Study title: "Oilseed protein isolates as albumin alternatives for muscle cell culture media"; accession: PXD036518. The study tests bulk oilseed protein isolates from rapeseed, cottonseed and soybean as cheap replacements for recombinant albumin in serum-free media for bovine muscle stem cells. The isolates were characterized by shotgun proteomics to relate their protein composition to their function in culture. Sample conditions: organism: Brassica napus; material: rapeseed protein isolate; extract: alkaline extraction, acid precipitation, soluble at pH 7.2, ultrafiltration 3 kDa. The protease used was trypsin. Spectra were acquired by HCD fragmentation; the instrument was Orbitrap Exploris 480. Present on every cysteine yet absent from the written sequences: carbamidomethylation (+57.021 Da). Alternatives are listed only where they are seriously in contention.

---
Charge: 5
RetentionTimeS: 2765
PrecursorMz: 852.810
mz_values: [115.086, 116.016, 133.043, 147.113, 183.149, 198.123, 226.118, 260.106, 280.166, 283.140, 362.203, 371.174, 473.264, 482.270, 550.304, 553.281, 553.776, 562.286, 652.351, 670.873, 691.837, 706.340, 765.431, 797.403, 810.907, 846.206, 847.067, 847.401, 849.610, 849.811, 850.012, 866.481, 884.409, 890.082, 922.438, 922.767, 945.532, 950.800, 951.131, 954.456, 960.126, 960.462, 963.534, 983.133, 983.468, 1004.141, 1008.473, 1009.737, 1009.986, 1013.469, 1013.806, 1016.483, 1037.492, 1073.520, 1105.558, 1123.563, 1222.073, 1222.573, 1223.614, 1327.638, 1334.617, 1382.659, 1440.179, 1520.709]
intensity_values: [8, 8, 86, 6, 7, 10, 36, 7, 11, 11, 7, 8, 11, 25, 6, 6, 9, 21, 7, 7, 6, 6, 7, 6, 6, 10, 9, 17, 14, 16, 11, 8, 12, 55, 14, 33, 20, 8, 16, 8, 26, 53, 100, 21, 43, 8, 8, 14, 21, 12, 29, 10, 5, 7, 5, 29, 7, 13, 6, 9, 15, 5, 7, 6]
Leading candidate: PQGPQQRPPLLQQCCNELHQEEPLCVCPTLK[Hex]GASK (90%)
PTMs: a hexose on K31; Chemical formula: C178H291N53O60S4; Monoisotopic mass: 4259.0232 Da; Bond coverage: 17 of 34; Neutral mass: 4259.014 Da
Fragment assignments: 147.113 (y_1), 362.203 (y_4), 652.351 (y_5), 765.431 (y_6), 866.481 (y_7), 963.534 (y_8), 482.270 (y_8++), 1123.563 (y_9), 562.286 (y_9++), 1382.659 (y_11), 691.837 (y_11++), 226.118 (b_2), 283.140 (b_3), 550.304 (b_10++), 670.873 (b_12++), 1016.483 (b_17++), 847.067 (b_21+++), 1334.617 (b_22++), 890.082 (b_22+++), 922.438 (b_23+++), 960.126 (b_24+++), 1013.469 (b_25+++), 945.532 (y_8-H2O), 473.264 (y_8-H2O++), 1105.558 (y_9-H2O), 553.281 (y_9-H2O++), 553.776 (y_9-NH3++), 198.123 (a_2), 260.106 (int CV), 371.174 (int PLC), 133.043 (C(cam) immonium), 847.401 (b_21+++ iso1), 922.767 (b_23+++ iso1), 960.462 (b_24+++ iso1), 1013.806 (b_25+++ iso1)